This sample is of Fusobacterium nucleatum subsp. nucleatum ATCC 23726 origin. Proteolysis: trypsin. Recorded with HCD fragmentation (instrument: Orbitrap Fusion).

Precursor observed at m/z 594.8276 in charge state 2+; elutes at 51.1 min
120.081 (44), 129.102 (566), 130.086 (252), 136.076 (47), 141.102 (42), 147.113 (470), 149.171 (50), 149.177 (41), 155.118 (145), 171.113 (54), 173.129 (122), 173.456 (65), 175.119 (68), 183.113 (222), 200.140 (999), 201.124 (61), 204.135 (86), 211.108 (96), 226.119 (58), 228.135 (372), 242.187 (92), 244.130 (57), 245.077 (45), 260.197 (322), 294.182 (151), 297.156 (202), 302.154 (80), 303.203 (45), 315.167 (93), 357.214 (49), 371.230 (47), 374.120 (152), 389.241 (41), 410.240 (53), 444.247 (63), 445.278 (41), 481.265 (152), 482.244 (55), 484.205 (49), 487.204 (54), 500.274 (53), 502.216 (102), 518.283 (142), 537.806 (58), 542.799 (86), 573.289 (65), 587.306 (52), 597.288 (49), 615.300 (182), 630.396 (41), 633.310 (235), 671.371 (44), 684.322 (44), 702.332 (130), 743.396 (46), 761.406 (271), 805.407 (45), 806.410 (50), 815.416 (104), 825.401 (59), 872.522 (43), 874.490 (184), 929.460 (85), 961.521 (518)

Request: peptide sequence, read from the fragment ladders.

The precursor m/z of 594.8276 at charge 2+ translates to a neutral mass of 1187.641 Da.

The y series goes from the C-terminus, and its starting value is water plus a proton (19.018):
y1 147.113: +128.095 = K
y2 260.197: +113.084 = L/I
y3 389.241: +129.044 = E
y4 518.283: +129.042 = E
y5 633.310: +115.027 = D
y6 761.406: +128.096 = K
y7 874.490: +113.084 = L/I
y8 961.521: +87.031 = S
Between the last y ion and the whole peptide (MH+): 227.13 = a gap (could be A + R, or L/I + N, or Q + V, in either order)

Reading the b ions from the N-terminus, with a proton (1.007) as the start:
b2 228.135: +227.128 = a gap (could be A + R, or L/I + N, or Q + V, in either order)
b3 315.167: +87.032 = S
b? 671.371: +356.204 = a gap, not read here
b? 929.460: +258.089 = tentatively E + E
From the last b ion to the whole peptide (MH+ - H2O): 241.18 = a gap (could be K + L/I, in either order)

That gives (227.128 Da)SLKDEELK; these steps do not settle the rest. Mass does not tell L from I, so L stands for either.

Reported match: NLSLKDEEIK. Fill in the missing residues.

The gap of 227.128 is NL, calculated 227.127.
The peptide's calculated mass is 1187.640 Da.

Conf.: 0.99
Marked peaks: {"y1-H2O": 129.102, "y1-NH3": 130.086, "y1": 147.113, "internal LS-CO": 173.129, "internal LS-H2O": 183.113, "a2": 200.140, "internal LS": 201.124, "b2-NH3": 211.108, "b2": 228.135, "y2-H2O": 242.187, "internal KD": 244.130, "internal DE": 245.077, "y2": 260.197, "b3-H2O": 297.156, "b3": 315.167, "internal LKD": 357.214, "y3-H2O": 371.230, "internal DEE": 374.120, "y3": 389.241, "b4-H2O": 410.240, "internal SLKD": 444.247, "y8²⁺": 481.265, "internal DEEI": 487.204, "y4-H2O": 500.274, "internal KDEE": 502.216, "y4": 518.283, "y9²⁺": 537.806, "y5-H2O": 615.300, "y5": 633.310, "b6": 671.371, "y6-H2O": 743.396, "y6": 761.406, "y7": 874.490, "b8": 929.460, "y8": 961.521}